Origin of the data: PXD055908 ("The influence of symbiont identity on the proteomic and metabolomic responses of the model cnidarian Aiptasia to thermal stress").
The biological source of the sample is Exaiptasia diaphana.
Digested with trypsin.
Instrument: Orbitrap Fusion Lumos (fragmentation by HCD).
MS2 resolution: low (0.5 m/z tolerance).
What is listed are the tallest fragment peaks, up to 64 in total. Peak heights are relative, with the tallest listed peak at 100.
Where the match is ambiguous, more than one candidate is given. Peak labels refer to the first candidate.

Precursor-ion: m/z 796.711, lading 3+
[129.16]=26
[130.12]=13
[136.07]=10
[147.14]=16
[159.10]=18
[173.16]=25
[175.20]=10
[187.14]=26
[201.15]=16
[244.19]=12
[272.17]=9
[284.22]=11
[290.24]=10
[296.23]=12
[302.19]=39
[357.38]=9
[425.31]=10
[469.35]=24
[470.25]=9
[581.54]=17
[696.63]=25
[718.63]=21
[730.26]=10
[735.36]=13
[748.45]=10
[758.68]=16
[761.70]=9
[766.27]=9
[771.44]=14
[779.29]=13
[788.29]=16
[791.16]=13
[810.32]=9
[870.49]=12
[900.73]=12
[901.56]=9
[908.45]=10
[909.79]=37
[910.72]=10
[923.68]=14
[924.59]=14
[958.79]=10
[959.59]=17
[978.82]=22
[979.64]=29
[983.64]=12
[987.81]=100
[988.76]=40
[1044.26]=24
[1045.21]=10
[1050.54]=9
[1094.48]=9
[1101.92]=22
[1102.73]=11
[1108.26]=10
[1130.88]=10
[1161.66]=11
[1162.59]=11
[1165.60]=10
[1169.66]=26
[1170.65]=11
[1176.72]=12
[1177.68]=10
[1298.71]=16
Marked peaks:
987.81,y18++
302.19,b3
909.79,y16++
129.16,y1-H2O
187.14,b2
1044.26,y19++
1101.92,y20++
159.10,a2
581.54,y10++
1298.71,b13
147.14,y1
771.44,b8
1161.66,y10
284.22,b3-H2O
Shortlist:
  DADIGVAEANRDAGIREAEC[+57.0215]QK [strong]
Modifications: carbamidomethylation on C20; Elemental formula: C95H158N32O38S; Monoisotopic mass: 2387.1136 Da; Matched intensity: 36%; Precursor neutral mass: 2387.111 Da